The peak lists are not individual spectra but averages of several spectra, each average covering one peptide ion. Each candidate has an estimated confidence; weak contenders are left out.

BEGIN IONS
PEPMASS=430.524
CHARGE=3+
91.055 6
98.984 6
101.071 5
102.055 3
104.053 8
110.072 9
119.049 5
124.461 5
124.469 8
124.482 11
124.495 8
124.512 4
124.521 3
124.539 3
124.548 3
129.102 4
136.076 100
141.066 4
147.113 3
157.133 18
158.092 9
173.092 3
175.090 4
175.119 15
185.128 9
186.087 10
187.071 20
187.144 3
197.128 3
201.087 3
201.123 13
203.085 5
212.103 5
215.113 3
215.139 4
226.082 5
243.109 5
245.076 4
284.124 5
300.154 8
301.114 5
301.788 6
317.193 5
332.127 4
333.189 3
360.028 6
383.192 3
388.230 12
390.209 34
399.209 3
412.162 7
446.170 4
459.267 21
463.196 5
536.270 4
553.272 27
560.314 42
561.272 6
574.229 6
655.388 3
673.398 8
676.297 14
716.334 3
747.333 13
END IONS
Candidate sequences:
1. MAENQYYGTGR (confidence 99%)
Modified residues: none; Formula: C54H80N16O19S; Matched intensity: 39%; Backbone bonds with an ion: 8 of 10; Protein match: Small ribosomal subunit protein uS9 (rpsI, P0A7X3); Organism: Escherichia coli; Residues the ladder does not order: M1-A2, T9-G10
Peaks accounted for: 101.07 (Imm-Q); 102.06 (Imm-E); 104.05 (Imm-M); 136.08 (Imm-Y); 158.09 (y1-NH3+); 175.09 (a2+); 175.12 (y1+); 203.09 (b2+); 215.11 (y2-NH3+); 332.13 (b3+); 333.19 (y3+); 390.21 (y4+); 446.17 (b4+); 553.27 (y5+); 574.23 (b5+); 716.33 (y6+)

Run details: The sample originates from Escherichia coli. Which fragmentation method? HCD.